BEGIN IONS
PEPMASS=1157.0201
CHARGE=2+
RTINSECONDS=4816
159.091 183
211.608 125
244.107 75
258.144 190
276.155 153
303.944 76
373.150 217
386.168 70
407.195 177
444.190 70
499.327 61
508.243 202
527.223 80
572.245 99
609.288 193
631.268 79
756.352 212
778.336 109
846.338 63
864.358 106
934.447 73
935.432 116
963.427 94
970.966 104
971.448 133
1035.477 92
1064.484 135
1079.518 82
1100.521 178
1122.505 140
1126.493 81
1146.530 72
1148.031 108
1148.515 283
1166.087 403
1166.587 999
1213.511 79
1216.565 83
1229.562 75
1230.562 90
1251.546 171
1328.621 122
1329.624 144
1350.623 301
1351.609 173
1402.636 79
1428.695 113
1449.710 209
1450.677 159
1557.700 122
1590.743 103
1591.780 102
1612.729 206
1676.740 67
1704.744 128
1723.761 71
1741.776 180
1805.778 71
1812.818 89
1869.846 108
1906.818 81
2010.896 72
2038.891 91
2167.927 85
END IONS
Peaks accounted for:
276.155	y2
407.195	y3
508.243	y4
609.288	y5
756.352	y6
1100.521	y10
1251.546	y11
1350.623	y12
1449.710	y13
1612.729	y14
1741.776	y15
1812.818	y16
1869.846	y17
935.432	y17++
970.966	y18++
1035.477	y19++
244.107	b2
373.150	b3
444.190	b4
572.245	b6
864.358	b8
963.427	b9
1213.511	b11
1557.700	b15
1704.744	b16
1805.778	b17
1906.818	b18
258.144	y2-H2O
1723.761	y15-H2O
846.338	b8-H2O
1148.031	precursor-H2O++
1148.515	precursor-NH3++
159.091	imm W
Proposed sequence: WGEAGAEYVVESTGVFTTMEK with a sodium ion in place of a proton (+21.982 Da); the site is not settled (strong)
Measured neutral mass: 2312.026 Da

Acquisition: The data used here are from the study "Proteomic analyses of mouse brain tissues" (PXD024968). Sampled organism(s): Mus musculus. Protein digestion was performed with trypsin. Instrument: Q Exactive HF (fragmentation by HCD).